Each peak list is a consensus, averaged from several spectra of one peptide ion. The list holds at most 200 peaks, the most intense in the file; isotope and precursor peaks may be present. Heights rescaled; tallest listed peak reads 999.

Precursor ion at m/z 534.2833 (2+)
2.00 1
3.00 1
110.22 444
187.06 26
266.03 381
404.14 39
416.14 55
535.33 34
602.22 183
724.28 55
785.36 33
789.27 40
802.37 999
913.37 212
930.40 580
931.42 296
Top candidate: HQSIDAQLR [99%]
Modifications: none; Molecular formula: C44H74N16O15; Intensity explained: 81%; Bonds covered: 4 of 8; Residues the ladder does not order: S3-I4, D5-A6, Q7-R9
Identified fragments: 416.14 -> y(3) | 602.22 -> y(5) | 802.37 -> y(7) | 930.40 -> y(8) | 266.03 -> b(2) | 785.36 -> y(7)-17 | 913.37 -> y(8)-17 | 931.42 -> y(8) iso1

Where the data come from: Source species: Zea mays. Dissociation method: HCD. The fragment scans are low resolution (about ±0.5 m/z).